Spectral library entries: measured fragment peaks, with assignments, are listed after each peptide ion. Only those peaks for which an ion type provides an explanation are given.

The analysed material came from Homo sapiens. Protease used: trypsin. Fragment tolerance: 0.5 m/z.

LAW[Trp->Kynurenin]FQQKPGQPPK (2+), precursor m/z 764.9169
244.0 76 y2
323.2 168 y3-H2O
341.3 939 y3
375.2 75 b3
522.3 142 b4
577.9 284 y10++
623.3 999 y6
624.3 202 y6 isotope
650.3 123 b5
672.9 238 y11++
708.6 245 y12++
751.5 359 y7
752.4 151 y7 isotope
756.1 858 precursor-H2O++
778.2 137 b6
879.3 154 y8
906.3 113 b7
907.4 69 b7 isotope
989.6 77 y9-H2O
990.5 231 y9-NH3
991.5 84 y9-NH3 isotope
1007.4 155 y9
1154.5 244 y10
1155.5 81 y10 isotope
1170.7 156 b10-H2O
1188.4 965 b10
1189.5 514 b10 isotope
Reliability: fairly confident